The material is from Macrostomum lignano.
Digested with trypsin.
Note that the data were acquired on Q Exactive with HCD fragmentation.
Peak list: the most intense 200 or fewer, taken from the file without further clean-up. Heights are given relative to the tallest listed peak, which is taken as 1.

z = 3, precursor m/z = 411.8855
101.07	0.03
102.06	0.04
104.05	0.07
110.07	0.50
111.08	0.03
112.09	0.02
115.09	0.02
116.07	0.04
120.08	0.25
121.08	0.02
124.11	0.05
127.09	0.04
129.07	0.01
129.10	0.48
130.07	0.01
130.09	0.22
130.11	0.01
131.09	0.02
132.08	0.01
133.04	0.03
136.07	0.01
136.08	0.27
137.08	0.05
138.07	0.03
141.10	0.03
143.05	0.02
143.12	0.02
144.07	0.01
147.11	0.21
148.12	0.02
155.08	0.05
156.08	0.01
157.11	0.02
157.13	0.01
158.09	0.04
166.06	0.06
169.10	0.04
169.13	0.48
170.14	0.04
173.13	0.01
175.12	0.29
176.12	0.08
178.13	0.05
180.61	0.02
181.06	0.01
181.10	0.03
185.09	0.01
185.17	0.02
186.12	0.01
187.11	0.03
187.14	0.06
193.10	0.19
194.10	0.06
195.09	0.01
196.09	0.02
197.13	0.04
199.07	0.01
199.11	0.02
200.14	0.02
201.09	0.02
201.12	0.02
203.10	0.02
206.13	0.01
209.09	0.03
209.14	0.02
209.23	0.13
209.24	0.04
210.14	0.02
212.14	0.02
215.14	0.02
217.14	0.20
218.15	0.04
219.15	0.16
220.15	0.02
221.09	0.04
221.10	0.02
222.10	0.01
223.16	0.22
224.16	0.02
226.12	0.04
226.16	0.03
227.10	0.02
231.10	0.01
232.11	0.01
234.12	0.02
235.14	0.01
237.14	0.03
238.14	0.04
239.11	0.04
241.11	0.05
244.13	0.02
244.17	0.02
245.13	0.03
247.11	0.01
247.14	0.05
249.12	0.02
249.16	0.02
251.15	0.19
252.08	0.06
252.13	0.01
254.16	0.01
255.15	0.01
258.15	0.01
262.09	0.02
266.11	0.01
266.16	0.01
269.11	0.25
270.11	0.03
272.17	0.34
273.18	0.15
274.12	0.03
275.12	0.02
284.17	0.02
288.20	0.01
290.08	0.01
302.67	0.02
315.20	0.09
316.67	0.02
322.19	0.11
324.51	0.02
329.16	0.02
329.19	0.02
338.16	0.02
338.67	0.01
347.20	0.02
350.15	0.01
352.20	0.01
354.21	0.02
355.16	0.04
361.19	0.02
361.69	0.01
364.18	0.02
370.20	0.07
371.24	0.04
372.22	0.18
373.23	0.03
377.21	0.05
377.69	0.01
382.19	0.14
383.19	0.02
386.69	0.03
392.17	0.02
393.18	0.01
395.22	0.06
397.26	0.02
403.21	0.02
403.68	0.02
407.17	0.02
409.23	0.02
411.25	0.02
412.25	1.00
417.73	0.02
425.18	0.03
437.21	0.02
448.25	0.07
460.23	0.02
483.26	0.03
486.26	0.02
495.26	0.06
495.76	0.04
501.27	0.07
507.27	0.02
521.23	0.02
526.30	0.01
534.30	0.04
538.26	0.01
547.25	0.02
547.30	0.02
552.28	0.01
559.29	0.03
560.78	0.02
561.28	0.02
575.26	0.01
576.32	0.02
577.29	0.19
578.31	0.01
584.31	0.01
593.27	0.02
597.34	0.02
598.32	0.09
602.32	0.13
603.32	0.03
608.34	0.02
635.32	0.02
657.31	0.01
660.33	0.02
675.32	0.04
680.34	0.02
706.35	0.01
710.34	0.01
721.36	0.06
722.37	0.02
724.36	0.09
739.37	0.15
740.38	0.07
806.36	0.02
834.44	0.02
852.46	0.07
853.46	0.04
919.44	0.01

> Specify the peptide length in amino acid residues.
11 residues in total.

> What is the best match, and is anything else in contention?
1) LMHIHTEGPAK (99%)

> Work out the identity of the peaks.
110.07 H immonium, 129.10 y1-H2O, 130.09 y1-NH3, 147.11 y1, 217.14 a2, 372.22 y4, 739.37 y7, 382.19 b3, 602.32 y6, 315.20 y3, 852.46 y8, 740.38 y7 isotope, 501.27 y5, 104.05 M immonium, 495.26 y9 2+, 721.36 y7-H2O, 226.12 GPA internal, 495.76 y9 2+ isotope, 102.06 E immonium, 853.46 y8 isotope, 355.16 EGPA internal, 218.15 y2, 425.18 HTEG internal, 373.23 y4 isotope, 483.26 y5-H2O, 245.13 b2, 603.32 y6 isotope, 111.08 H immonium isotope, 460.23 b8 2+, 383.19 b3 isotope, 364.18 b3-H2O, 722.37 y7-H2O isotope, 560.78 y10 2+, 834.44 y8-H2O, 201.12 y2-NH3, 361.19 y7-H2O 2+, 561.28 y10 2+ isotope, 417.73 y8-H2O 2+, 200.14 y2-H2O, 131.09 y1-NH3 isotope, 316.67 b5 2+, 486.26 y9-H2O 2+, 354.21 y4-H2O, 148.12 y1 isotope, 584.31 y6-H2O, 919.44 b8, 361.69 y7-H2O 2+ isotope, 130.11 y1-H2O isotope, 352.20 IHT internal